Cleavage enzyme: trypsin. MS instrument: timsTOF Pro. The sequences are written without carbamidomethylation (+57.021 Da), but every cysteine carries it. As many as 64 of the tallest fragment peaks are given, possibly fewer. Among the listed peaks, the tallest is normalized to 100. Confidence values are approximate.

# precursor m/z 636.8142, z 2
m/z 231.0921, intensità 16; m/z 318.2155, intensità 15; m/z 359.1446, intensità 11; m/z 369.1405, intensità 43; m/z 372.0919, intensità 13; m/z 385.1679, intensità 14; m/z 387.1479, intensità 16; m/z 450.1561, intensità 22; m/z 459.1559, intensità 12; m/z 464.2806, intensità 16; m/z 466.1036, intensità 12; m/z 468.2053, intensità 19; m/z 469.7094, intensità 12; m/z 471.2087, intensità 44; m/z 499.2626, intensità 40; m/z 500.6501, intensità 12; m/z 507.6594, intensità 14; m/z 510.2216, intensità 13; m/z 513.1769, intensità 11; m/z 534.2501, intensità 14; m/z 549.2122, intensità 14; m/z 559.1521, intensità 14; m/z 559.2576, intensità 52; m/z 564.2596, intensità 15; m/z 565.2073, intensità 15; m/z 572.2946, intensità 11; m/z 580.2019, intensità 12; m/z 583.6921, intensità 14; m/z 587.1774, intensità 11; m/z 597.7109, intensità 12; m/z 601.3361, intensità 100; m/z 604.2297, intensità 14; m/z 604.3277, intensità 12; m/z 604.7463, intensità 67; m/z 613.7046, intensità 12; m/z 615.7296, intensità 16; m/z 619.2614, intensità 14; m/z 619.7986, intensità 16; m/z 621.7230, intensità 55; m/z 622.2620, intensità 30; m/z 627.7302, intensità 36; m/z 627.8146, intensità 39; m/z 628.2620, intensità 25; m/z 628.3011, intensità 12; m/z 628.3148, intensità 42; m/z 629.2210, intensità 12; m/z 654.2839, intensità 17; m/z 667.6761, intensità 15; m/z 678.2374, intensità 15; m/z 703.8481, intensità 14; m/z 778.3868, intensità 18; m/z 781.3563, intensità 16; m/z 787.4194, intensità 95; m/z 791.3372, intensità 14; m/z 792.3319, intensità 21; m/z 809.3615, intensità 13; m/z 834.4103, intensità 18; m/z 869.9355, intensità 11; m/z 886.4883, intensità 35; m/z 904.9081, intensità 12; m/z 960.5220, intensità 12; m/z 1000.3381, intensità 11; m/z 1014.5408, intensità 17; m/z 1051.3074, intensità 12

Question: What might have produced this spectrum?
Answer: EEQVWHFLGK
Reliability: secure, 99%

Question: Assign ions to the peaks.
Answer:
231.0921: a2
369.1405: b3-H2O
387.1479: b3
464.2806: y4
468.2053: b4-H2O
469.7094: b7-H2O²⁺
471.2087: WHF internal
499.2626: y8-NH3²⁺
572.2946: y9²⁺
601.3361: y5
627.8146: parent-H2O²⁺
628.3148: parent-NH3²⁺
654.2839: b5-H2O
781.3563: a6
787.4194: y6
791.3372: b6-H2O
792.3319: b6-NH3
809.3615: b6
886.4883: y7
1014.5408: y8